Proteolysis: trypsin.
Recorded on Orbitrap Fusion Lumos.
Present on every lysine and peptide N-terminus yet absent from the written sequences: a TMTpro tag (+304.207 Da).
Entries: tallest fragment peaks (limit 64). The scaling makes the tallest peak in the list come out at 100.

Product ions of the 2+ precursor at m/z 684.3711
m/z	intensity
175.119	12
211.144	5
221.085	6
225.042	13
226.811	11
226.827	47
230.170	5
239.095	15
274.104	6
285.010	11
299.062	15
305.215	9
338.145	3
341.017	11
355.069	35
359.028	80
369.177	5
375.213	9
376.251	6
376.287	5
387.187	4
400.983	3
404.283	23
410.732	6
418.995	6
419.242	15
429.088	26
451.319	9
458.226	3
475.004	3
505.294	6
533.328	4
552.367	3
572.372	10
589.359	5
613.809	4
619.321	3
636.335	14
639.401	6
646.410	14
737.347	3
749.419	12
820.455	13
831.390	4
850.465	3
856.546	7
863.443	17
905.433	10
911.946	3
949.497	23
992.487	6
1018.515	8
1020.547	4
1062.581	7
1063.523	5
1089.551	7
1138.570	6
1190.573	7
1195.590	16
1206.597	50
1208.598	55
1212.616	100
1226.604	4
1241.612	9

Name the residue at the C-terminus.
Arginine (R).

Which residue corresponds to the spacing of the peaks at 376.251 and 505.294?
Delta = 129.043; match: glutamate (E) (residue mass 129.043).

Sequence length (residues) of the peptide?
Residue count: 9.

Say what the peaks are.
175.12 → y1+ +R
419.24 → y3+ +LM
619.32 → y5+ +AE
863.44 → y7+ +ML
992.49 → y8+ +E
376.25 → b1+ +A
505.29 → b2+ +E
636.34 → b3+ +M
749.42 → b4+ +L
820.46 → b5+ +A
949.50 → b6+ +E
1062.58 → b7+ +L
305.22 → intact tag

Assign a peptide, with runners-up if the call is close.
AEMLAELMR
Match probability: 99%
Also possible: -

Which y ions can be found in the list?
y1, y3, y5, y7 and y8.

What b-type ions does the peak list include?
b1, b2, b3, b4, b5, b6 and b7.

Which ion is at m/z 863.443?
That's y7+ at m/z 863.443, in other words the last 7 residues (MLAELMR), charge 1+.

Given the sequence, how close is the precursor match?
The calculated value is m/z 684.3709, and the resulting error is +0.2 ppm.